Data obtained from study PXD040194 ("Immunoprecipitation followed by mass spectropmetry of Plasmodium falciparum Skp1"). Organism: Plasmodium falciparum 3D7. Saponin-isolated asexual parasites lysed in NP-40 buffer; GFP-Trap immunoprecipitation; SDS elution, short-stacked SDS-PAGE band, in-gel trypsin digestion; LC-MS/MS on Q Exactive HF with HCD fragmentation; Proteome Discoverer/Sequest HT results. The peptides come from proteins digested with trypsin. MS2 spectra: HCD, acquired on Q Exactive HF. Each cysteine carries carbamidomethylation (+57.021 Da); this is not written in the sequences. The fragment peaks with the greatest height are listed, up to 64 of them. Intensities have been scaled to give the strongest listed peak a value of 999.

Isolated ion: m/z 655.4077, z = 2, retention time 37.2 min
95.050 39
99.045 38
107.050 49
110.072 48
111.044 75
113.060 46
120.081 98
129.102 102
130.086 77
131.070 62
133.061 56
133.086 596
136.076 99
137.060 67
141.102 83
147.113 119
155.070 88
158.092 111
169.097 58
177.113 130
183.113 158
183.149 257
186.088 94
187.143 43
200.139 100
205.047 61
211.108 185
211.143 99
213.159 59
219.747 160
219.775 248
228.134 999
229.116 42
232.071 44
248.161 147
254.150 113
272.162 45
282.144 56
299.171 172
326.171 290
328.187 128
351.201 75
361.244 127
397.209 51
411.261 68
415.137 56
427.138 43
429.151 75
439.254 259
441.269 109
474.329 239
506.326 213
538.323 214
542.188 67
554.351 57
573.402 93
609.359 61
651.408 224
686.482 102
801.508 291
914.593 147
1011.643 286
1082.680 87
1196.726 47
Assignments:
b2: 228.134
y7: 801.508
int(PID): 326.171
y9: 1011.643
int(PIDL): 439.254
int(PI-CO): 183.149
y4: 474.329
int(PIDLVL): 651.408
int(PIDLV): 538.323
y9^2+: 506.326
b2-NH3: 211.108
b3: 299.171
y2: 248.161
y8: 914.593
int(DLV): 328.187
y3: 361.244
y1: 147.113
int(NA-CO): 158.092
int(IDLV): 441.269
y1-H2O: 129.102
y6: 686.482
a2: 200.139
int(PI): 211.143
int(NA): 186.088
y5: 573.402
y10: 1082.680
int(AP-CO): 141.102
y1-NH3: 130.086
int(LV): 213.159
int(AP): 169.097
b3-NH3: 282.144
int(APID): 397.209
y11: 1196.726
int(ID): 229.116
Proposed peptide: INAPIDLVLLTK (confidence 99%)
PTMs: none | Precursor mass error: -0.6 ppm | Intensity explained: 66% | Bonds covered: 11 of 11 | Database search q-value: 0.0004 | Precursor neutral mass: 1308.801 Da | Residues the ladder does not order: none